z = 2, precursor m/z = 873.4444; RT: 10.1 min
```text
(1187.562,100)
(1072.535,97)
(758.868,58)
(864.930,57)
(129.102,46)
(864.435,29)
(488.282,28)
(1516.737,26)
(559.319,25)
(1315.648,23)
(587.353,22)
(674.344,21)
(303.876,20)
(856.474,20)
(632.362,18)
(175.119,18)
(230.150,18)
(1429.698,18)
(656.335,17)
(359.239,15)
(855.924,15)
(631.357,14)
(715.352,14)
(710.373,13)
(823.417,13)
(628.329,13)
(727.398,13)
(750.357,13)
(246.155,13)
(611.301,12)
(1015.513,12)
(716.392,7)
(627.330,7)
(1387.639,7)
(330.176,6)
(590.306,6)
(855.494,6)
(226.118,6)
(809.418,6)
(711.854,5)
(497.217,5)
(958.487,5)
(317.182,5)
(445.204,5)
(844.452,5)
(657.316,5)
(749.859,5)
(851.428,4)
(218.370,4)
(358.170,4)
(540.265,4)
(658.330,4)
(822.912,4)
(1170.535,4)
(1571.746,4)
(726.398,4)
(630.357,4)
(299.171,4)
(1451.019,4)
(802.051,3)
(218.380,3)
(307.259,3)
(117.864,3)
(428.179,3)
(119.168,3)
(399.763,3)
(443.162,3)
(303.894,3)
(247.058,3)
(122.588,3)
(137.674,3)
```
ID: TKSNKDGGNQEVEIAR
Est. probability: 99%
Modifications: none
Calculated mass: 1744.8704 Da
Precursor mass error: +2.2 ppm
Source protein: cAMP-dependent protein kinase type II-alpha regulatory subunit (PRKAR2A, P13861)
Measured neutral mass: 1744.874 Da
Stretches of unproven order: none
Fragment annotation:
- y_11+, 1187.562
- y_10+, 1072.535
- y_14++, 758.868
- prec-NH3++, 864.930
- prec-H2O++, 864.435
- y_4+, 488.282
- y_14+, 1516.737
- b_5+, 559.319
- y_12+, 1315.648
- y_5+, 587.353
- b_6+, 674.344
- y_1+, 175.119
- b_2+, 230.150
- y_13+, 1429.698
- b_6-H2O+, 656.335
- y_3+, 359.239
- y_13++, 715.352
- y_14-NH3++, 750.357
- y_2+, 246.155
- y_9+, 1015.513
- y_6+, 716.392
- b_13+, 1387.639
- int. KSN, 330.176
- y_8+, 958.487
- b_3+, 317.182
- int. SNKD, 445.204
- y_7+, 844.452
- b_6-NH3+, 657.316
- y_14-H2O++, 749.859
- int. NKD, 358.170
- y_12++, 658.330
- y_15++, 822.912
- y_11-NH3+, 1170.535
- b_3-H2O+, 299.171

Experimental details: In terms of species, the sample is from Homo sapiens. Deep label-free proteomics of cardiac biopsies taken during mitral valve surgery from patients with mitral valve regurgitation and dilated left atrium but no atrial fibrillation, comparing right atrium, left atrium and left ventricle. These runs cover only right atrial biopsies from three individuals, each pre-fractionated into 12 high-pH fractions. Recorded for this sample: material: right atrium biopsy; clinical group: mitral valve regurgitation; fraction: 6. The digesting enzyme was trypsin. The measurements used Q Exactive as the mass spectrometer and HCD for fragmentation.